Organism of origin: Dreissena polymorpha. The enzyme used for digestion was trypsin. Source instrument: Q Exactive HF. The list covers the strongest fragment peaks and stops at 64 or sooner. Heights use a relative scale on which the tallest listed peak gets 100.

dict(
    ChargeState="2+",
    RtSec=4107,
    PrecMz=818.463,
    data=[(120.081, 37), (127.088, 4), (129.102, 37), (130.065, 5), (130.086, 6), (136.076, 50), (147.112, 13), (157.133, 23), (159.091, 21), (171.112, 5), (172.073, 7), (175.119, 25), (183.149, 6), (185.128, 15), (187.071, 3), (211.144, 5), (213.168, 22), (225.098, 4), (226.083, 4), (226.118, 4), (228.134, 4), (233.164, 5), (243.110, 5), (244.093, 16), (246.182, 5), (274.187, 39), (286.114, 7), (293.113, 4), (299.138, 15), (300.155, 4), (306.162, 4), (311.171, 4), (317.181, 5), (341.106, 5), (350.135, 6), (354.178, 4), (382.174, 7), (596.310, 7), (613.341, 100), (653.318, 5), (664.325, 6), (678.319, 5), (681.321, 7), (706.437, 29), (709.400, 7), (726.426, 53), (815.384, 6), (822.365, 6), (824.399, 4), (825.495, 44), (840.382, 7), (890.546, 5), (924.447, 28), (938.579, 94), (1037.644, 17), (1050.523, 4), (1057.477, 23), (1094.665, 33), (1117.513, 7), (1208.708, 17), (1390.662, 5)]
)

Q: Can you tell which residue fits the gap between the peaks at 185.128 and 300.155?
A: A residue mass of 115.027, that of aspartate (D), matches the observed gap of 115.027.

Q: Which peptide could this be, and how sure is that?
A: AIDQNGVLVIPNVQR (very strong, 99%)

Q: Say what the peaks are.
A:
- 175.119: y1
- 613.341: y5
- 726.426: y6
- 825.495: y7
- 938.579: y8
- 1037.644: y9
- 1094.665: y10
- 1208.708: y11
- 185.128: b2
- 300.155: b3
- 596.310: y5-NH3
- 709.400: y6-NH3
- 681.321: b7-NH3
- 157.133: a2
- 172.073: internal NG
- 183.149: internal IP-CO
- 211.144: internal IP
- 228.134: internal VQ
- 243.110: internal QN
- 244.093: internal DQ
- 311.171: internal PNV

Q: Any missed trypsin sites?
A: No missed sites.

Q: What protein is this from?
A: Basement membrane-specific heparan sulfate proteoglycan core protein (DPMN_129146, A0A9D4H579), residues 17 to 31.

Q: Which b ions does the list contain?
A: b2 and b3.

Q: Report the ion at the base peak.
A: At m/z 613.341 the ion is y5, which denotes the last 5 residues (PNVQR), charge 1+.